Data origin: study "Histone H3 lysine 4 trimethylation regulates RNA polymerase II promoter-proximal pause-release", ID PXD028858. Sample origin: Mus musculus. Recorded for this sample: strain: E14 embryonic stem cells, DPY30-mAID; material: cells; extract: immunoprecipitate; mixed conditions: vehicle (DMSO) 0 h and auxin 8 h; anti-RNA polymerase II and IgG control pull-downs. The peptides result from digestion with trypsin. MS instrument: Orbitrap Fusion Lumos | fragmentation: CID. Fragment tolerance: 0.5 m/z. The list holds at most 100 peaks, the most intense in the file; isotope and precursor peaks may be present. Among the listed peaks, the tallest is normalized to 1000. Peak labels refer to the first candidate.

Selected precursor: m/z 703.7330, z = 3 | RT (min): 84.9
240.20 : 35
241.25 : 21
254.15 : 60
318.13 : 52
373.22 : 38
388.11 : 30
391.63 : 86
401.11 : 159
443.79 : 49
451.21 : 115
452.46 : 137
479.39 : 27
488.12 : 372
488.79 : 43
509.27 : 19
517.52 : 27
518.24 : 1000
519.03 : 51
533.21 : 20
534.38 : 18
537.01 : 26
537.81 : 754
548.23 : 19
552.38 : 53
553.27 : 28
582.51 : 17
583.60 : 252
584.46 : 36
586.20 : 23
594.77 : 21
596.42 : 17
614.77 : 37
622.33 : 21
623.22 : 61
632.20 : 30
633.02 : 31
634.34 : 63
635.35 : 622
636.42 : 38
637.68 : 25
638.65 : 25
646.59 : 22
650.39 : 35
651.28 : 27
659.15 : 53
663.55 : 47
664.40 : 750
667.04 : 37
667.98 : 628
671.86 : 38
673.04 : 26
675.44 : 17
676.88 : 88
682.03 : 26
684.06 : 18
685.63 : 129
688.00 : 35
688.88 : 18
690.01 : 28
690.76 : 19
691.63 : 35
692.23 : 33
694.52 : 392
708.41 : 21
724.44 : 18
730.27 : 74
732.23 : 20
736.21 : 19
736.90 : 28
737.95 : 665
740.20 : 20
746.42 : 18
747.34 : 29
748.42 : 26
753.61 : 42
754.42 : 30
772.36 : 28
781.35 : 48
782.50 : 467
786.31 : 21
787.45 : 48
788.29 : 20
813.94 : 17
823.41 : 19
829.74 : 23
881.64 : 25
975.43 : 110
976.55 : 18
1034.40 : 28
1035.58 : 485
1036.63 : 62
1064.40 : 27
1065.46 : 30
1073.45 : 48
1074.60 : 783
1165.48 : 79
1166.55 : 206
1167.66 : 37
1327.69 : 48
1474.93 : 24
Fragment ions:
| m/z | ion |
|---|---|
| 451.21 | y1 |
| 635.35 | y3 |
| 782.50 | y4 |
| 391.63 | y4++ |
| 881.64 | y5 |
| 1035.58 | y7 |
| 518.24 | y7++ |
| 667.98 | y10++ |
| 975.43 | b7 |
| 488.12 | b7++ |
| 1074.60 | b8 |
| 537.81 | b8++ |
| 1327.69 | b11 |
| 664.40 | b11++ |
| 1474.93 | b12 |
| 737.95 | b12++ |
| 636.42 | y3 13C |
| 976.55 | b7 13C |
| 1036.63 | y7 13C |
Leading candidate: (+304.21)-ELNGGEAVPGVFPSK(+304.21)
Certainty: confident
Chemical formula: C83[13C]14H155N19[15N]4O28 | Bonds covered: 7 of 14 | Order not fixed by the main ion series: E1-G5, E6-A7, P9-G10, P13-S14